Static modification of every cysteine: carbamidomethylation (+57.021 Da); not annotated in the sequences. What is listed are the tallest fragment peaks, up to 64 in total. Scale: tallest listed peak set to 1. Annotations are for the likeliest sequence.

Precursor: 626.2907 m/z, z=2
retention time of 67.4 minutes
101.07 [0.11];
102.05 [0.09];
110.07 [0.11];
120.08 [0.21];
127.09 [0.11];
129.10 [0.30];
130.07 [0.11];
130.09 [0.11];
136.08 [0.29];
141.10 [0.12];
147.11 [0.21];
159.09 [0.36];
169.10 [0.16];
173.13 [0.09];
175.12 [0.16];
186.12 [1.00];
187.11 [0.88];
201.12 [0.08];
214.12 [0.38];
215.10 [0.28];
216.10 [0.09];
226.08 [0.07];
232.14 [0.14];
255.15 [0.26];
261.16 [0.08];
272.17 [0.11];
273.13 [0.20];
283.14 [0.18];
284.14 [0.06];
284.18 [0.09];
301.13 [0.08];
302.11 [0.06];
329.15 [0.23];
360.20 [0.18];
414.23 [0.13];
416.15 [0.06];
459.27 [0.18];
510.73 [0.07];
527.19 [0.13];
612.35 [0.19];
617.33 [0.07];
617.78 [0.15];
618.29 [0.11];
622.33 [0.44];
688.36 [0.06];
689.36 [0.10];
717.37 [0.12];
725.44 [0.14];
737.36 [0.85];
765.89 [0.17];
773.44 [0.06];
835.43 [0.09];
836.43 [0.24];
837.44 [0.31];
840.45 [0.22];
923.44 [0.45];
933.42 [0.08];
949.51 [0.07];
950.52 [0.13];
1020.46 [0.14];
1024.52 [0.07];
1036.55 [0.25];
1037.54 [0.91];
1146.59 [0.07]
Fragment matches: 175.12 = y1 | 232.14 = y2 | 360.20 = y3 | 459.27 = y4 | 622.33 = y5 | 737.36 = y6 | 923.44 = y7 | 215.10 = b2 | 329.15 = b3 | 510.73 = y8-17^2+ | 187.11 = a2 | 617.78 = parent-17^2+ | 416.15 = internal NWD | 101.07 = Imm-Q | 136.08 = Imm-Y | 159.09 = Imm-W
First choice: DVNWDYVQGR
Confidence in the match: 0.99
Also possible: n/a
Mods: none; Molecular formula: C55H78N16O18; Mass error: -0.9 ppm; Neutral mass: 1250.567 Da
Further peaks fit a co-eluting peptide: NVSIFADQLNK, charge 2, m/z 624.83; its peaks: 147.11 = y1 | 214.12 = b2 | 261.16 = y2 | 414.23 = b4 | 617.33 = y5 | 688.36 = y6 | 835.43 = y7

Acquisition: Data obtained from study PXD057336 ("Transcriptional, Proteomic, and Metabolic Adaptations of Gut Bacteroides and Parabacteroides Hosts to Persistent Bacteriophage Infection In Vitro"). The digest was prepared with trypsin. The fragmentation method was HCD, and the measurements were made on Orbitrap Exploris 480.